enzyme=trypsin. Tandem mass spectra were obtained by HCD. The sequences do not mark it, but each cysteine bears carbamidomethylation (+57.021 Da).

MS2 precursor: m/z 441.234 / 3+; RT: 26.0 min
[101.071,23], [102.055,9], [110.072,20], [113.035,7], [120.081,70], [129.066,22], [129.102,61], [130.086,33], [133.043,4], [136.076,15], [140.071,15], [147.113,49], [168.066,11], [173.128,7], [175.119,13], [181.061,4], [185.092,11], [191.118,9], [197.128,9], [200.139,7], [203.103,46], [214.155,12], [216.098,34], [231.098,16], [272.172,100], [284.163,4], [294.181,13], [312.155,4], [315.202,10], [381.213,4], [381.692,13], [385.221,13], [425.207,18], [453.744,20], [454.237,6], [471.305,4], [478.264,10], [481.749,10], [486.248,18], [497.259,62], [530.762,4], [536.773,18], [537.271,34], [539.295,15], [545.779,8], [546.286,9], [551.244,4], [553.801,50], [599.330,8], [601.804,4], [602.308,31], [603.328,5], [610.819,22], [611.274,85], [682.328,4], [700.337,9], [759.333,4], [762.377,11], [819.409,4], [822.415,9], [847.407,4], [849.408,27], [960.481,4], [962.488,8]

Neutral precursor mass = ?
From (m/z − 1.00728) × 3 we get 1320.680 Da.

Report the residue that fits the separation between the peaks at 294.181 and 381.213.
The gap comes to 87.032. The residue that fits is serine (S), residue mass 87.032.

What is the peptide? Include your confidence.
TNLSGRQSPSFK
How sure: 0.99

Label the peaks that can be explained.
101.071,immonium Q
120.081,immonium F
129.102,y1-H2O
130.086,y1-NH3
147.113,y1
216.098,b2
294.181,y2
312.155,b3-NH3
381.213,y3
453.744,y8++
478.264,y4
497.259,y9++
553.801,y10++
602.308,y11-NH3++
610.819,y11++

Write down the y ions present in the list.
y1, y2, y3, y4, y8, y9, y10 and y11.

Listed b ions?
b2.

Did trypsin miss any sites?
Yes, 1; the enzyme did not cut after R6.

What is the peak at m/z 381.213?
m/z 381.213 is identified as y3, representing the last 3 residues (SFK), charge 1+.